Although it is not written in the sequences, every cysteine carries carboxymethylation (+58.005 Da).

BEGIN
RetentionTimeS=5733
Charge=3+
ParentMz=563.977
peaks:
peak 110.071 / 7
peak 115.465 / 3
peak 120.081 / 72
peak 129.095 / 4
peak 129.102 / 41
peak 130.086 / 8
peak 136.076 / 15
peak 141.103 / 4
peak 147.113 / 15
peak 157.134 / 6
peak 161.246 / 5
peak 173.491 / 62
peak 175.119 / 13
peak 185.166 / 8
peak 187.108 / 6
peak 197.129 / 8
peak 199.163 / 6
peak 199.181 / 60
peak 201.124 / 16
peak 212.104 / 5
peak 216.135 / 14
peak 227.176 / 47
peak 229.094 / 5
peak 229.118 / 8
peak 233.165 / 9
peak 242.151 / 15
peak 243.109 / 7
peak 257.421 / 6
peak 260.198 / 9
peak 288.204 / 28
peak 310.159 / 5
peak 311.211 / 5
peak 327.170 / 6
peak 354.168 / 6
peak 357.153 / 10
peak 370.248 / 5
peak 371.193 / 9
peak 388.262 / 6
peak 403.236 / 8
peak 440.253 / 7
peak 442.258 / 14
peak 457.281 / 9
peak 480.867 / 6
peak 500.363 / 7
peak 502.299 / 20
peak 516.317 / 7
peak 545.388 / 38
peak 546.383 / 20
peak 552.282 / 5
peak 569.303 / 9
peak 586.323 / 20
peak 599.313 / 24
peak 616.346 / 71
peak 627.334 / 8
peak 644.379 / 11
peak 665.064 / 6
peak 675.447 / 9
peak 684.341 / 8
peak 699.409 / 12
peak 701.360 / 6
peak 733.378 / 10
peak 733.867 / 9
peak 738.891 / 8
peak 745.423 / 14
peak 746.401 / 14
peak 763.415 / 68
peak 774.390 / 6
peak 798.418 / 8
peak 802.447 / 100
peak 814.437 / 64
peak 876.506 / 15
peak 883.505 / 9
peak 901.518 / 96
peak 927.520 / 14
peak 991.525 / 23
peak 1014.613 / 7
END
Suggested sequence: SKLQEIDIFNNQLK
Estimated probability: 99%
Competing matches: none close
Matched intensity: 41%; Source protein: Intersectin-1 (ITSN1, Q15811); Residues: 595-608; Protein's organism: Homo sapiens; Observed mass: 1688.909 Da; Stretches of unproven order: S1-K2, L3-Q4
Ions assigned:
120.081: Imm-F
129.102: y1-H2O
130.086: y1-NH3
147.113: y1
216.135: b2
260.198: y2
311.211: b3-H2O
357.153: internal NNQ
370.248: y3-H2O
371.193: internal LQE
388.262: y3
440.253: b4-NH3
457.281: b4
502.299: y4
569.303: b5-NH3
586.323: b5
599.313: y5-NH3
616.346: y5
699.409: b6
763.415: y6
814.437: b7
876.506: y7
927.520: b8
991.525: y8

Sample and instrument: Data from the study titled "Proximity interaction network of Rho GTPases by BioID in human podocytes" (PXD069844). In terms of species, the sample is from Homo sapiens. Sample details: material: immortalized podocytes, streptavidin pulldown; treatment: BioID bait Cdc42; genotype: wild type. The proteins were cleaved with trypsin. MS used: Orbitrap Fusion.